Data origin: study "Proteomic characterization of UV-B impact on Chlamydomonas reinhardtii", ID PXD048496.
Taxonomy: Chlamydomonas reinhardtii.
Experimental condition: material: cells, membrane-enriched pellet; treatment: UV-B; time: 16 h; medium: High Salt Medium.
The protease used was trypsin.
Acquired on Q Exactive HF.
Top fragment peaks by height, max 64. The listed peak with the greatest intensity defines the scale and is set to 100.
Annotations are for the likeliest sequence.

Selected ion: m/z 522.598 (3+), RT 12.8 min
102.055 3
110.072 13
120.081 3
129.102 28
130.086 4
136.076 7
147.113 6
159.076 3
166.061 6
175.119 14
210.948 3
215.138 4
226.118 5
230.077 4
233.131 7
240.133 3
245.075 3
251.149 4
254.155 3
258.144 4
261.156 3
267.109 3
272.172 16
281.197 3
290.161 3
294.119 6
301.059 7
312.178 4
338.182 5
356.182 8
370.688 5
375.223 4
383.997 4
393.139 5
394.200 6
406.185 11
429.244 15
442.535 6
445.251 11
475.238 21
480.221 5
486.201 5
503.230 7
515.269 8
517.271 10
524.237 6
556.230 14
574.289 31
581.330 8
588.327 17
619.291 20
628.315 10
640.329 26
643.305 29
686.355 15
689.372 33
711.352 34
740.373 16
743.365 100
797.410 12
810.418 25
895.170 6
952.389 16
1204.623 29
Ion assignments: y1 (175.119); y4 (445.251); y5 (574.289); y6 (711.352); y6^2+ (356.182); y7 (810.418); b2 (251.149); b4 (480.221); a3 (338.182); int(DNY) (393.139); E immonium (102.055); H immonium (110.072); Y immonium (136.076)
Ranking:
1. LHDNYIVHEAAQR	firm
Elemental formula: C68H104N22O21
Protein match: Cryptochrome DASH (CHLRE_02g078939v5, A0A2K3E0E6)
Protein positions: 71-83
Organism: Chlamydomonas reinhardtii
Observed mass: 1564.772 Da
Residues whose order the peaks leave open: L1-H2, D3-N4, Y5-I6, A10-Q12